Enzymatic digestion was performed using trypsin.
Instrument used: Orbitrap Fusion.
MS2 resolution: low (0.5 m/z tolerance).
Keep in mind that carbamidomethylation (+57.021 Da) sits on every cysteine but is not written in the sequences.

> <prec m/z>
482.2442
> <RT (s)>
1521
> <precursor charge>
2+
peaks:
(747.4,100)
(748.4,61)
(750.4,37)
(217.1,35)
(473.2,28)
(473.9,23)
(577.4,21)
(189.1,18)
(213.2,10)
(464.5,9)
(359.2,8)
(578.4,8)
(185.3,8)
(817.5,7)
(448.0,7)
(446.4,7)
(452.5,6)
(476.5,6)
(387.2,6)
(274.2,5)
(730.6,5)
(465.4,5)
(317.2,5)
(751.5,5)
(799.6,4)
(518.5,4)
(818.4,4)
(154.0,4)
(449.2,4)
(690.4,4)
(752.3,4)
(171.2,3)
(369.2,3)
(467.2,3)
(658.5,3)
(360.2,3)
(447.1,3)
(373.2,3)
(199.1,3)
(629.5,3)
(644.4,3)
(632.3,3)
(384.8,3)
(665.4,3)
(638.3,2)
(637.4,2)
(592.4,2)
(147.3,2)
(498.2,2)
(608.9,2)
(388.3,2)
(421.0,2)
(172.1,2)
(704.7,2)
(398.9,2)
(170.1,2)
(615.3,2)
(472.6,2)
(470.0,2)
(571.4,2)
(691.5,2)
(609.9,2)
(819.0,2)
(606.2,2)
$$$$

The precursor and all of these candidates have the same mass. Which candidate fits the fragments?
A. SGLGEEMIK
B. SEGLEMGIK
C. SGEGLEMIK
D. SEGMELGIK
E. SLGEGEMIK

Answer: B
The b and y ions that match come to 4 for A, 11 for B, 7 for C, 8 for D and 5 for E.

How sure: confident, 99%
Ions assigned:
- 147.3: y1
- 189.1: a2
- 199.1: b2-H2O
- 217.1: b2
- 274.2: b3
- 317.2: y3
- 359.2: a4
- 369.2: b4-H2O
- 387.2: b4
- 473.2: precursor-H2O++
- 498.2: b5-H2O
- 577.4: y5
- 578.4: y5 iso1
- 690.4: y6
- 691.5: y6 iso1
- 747.4: y7
- 748.4: y7 iso1
- 817.5: b8
- 818.4: b8 iso1